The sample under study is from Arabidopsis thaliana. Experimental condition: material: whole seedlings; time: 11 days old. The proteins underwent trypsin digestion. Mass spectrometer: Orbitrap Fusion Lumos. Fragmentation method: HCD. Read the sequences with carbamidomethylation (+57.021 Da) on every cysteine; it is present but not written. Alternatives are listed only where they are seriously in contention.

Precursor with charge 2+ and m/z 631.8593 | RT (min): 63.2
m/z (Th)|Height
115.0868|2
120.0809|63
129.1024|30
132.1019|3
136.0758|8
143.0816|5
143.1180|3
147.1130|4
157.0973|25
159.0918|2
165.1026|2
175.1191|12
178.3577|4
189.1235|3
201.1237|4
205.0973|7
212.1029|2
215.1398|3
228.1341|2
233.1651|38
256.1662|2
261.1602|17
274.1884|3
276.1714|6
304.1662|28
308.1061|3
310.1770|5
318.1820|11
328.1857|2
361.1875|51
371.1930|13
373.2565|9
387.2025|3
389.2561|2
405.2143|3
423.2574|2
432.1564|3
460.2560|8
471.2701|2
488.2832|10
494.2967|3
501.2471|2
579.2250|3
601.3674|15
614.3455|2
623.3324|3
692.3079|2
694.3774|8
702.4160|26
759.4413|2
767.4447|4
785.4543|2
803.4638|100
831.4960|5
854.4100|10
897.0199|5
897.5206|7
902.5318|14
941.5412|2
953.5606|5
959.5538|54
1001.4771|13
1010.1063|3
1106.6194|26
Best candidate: (+43.01)-LFGVTTLDVVR 85%
Modifications: carbamylation on the N-terminus; Monoisotopic mass: 1261.7030 Da; Precursor error: +0.8 ppm; Bonds covered: 10 of 10; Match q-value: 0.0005; Neutral mass: 1261.704 Da
Fragment annotation:
- immonium F, 120.0809
- a1, 129.1024
- b1, 157.0973
- y1, 175.1191
- VT internal, 201.1237
- FG internal, 205.0973
- TL internal, 215.1398
- y2, 274.1884
- a2, 276.1714
- b2, 304.1662
- LDV internal, 328.1857
- b3, 361.1875
- y3, 373.2565
- FGVT internal, 405.2143
- b4, 460.2560
- y9-H2O(2+), 471.2701
- y4, 488.2832
- y5, 601.3674
- y6, 702.4160
- y7-H2O, 785.4543
- y7, 803.4638
- y8, 902.5318
- y9-H2O, 941.5412
- y9, 959.5538
- y10, 1106.6194